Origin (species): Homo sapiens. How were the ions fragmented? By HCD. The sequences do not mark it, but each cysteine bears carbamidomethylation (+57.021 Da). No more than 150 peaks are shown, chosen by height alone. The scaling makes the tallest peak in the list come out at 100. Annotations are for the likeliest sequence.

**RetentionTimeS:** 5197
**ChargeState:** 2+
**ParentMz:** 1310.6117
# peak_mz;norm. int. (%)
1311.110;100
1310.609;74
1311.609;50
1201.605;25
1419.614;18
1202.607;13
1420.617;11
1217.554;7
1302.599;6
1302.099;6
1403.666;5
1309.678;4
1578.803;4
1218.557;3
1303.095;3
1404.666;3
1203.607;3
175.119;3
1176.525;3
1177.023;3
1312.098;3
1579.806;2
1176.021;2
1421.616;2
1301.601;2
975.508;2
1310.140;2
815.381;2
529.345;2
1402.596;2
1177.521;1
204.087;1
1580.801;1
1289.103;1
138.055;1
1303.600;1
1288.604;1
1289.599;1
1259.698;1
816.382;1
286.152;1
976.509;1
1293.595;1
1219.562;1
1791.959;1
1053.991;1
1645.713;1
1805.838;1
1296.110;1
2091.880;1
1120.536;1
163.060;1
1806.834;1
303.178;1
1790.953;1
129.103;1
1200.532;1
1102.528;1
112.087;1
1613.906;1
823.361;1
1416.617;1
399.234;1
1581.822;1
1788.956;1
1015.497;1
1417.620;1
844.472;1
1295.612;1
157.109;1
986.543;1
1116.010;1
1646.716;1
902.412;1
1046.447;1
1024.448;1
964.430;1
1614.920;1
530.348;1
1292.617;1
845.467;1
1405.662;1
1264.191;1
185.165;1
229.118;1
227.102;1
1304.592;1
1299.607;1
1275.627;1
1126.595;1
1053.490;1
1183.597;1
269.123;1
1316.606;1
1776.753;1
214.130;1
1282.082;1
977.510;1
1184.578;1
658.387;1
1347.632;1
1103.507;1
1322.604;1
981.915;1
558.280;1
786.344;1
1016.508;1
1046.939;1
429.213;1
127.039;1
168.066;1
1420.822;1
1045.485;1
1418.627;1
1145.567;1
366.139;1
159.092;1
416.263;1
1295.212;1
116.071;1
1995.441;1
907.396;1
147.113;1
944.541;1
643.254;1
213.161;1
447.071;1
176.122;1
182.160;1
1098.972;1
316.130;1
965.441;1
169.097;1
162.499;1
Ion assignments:
* 1311.11 = prec(2+) M+1
* 1310.61 = prec(2+)
* 1311.61 = prec(2+) M+2
* 1201.61 = y(9)
* 1419.61 = b(13)
* 1202.61 = y(9) M+1
* 1420.62 = b(13) M+1
* 1217.55 = b(11)
* 1302.60 = prec-17(2+) M+1
* 1302.10 = prec-17(2+)
* 1403.67 = y(11)
* 1218.56 = b(11) M+1
* 1303.10 = prec-17(2+) M+2
* 1404.67 = y(11) M+1
* 1203.61 = y(9) M+2
* 175.12 = y(1)
* 1421.62 = b(13) M+2
* 1301.60 = prec-18(2+)
* 975.51 = y(7)
* 815.38 = b(7)
* 529.35 = y(4)
* 1402.60 = b(13)-17
* 1303.60 = prec-17(2+) M+3
* 816.38 = b(7) M+1
* 286.15 = y(2)-17
* 976.51 = y(7) M+1
* 1219.56 = b(11) M+2
* 1645.71 = b(15)
* 1805.84 = y(15)
* 2091.88 = b(18)
* 1806.83 = y(15) M+1
* 303.18 = y(2)
* 1200.53 = b(11)-17
* 1102.53 = b(10)
* 112.09 = immonium R-17
* 823.36 = b(15)(2+)
* 399.23 = y(3)-17
* 1015.50 = b(9)
* 844.47 = y(6)
* 157.11 = y(1)-18
* 1646.72 = b(15) M+1
* 902.41 = b(8)
* 1046.45 = b(18)(2+)
* 530.35 = y(4) M+1
* 1405.66 = y(11) M+2
* 227.10 = internal PE
* 1299.61 = y(10)-17
* 1183.60 = y(9)-18
* 1776.75 = b(16)
* 214.13 = b(2)
* 977.51 = y(7) M+2
* 1184.58 = y(9)-17
* 658.39 = y(5)
* 981.92 = b(17)(2+)
* 558.28 = b(5)
* 786.34 = internal PEMWEL
* 1016.51 = b(9) M+1
* 429.21 = internal WEL
* 159.09 = immonium W
* 416.26 = y(3)
* 176.12 = y(1) M+1
* 316.13 = internal WE
Leading candidate: RGWTGQESLSDSDPEMWELLQR
Chance of being right: 90%
Also possible: -
Modified residues: none; Error: +2.5 ppm; Share of listed intensity explained: 89%; Backbone bonds with an ion: 15 of 21; Protein match: Serine hydroxymethyltransferase, mitochondrial (SHMT2, P34897); Neutral mass: 2619.209 Da